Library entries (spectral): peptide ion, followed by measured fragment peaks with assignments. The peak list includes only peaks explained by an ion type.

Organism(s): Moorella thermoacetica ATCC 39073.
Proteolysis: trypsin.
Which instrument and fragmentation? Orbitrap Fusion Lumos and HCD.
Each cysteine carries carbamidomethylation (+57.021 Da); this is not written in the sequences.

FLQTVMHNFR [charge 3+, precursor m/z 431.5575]
110.072	129	immonium H
120.081	999	immonium F
175.119	298	y1
233.165	577	a2
261.159	99	b2
287.148	208	y4 2+
322.189	109	y2
352.669	172	y5 2+
436.230	350	y3
452.725	107	y7 2+
507.751	307	y8-H2O 2+
508.245	469	y8-NH3 2+
573.291	570	y4
704.330	628	y5
720.371	91	b6
803.398	370	y6
904.447	349	y7
Reliability: high, 99%

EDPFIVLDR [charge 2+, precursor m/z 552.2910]
120.081	24	immonium F
175.119	203	y1
185.165	15	int IV-CO
213.087	12	int DP
213.160	12	int IV
217.083	72	a2
217.134	456	int PF-CO
227.066	100	b2-H2O
233.164	23	int FI-CO
245.079	93	b2
245.128	365	int PF
261.160	17	int FI
273.120	34	y2-NH3
290.146	80	y2
324.119	260	b3-H2O
342.129	26	b3
358.212	113	int PFI
360.155	29	int DPF
386.204	24	y3-NH3
403.230	314	y3
430.256	613	y7 2+
457.284	40	int PFIV
461.203	23	a4
471.188	148	b4-H2O
473.240	10	int DPFI
485.273	17	y4-NH3
487.771	13	y8 2+
489.199	39	b4
502.299	999	y4
570.368	14	int PFIVL
584.271	35	b5-H2O
602.278	28	b5
615.383	953	y5
685.394	12	int PFIVLD
762.451	582	y6
859.504	495	y7
974.529	12	y8
Reliability: high, 99%

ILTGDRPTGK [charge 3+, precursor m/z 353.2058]
129.103	811	y1-H2O
130.087	597	y1-NH3
131.081	99	int TG-CO
141.066	108	int TG-H2O
147.113	716	y1
159.077	123	int TG
186.124	94	y2-H2O
187.144	209	int LT-CO
197.129	135	int LT-H2O
199.181	606	a2
204.135	221	y2
215.139	96	int LT
227.176	99	b2
329.157	187	int GDR
365.696	182	y7 2+
384.227	76	y4-H2O
402.239	178	y4
407.216	115	y8-H2O 2+
416.220	376	y8 2+
541.313	91	y5-NH3
558.338	236	y5
673.364	194	y6
712.375	136	y7-H2O
713.357	200	y7-NH3
730.386	999	y7
831.433	559	y8
Reliability: high, 99%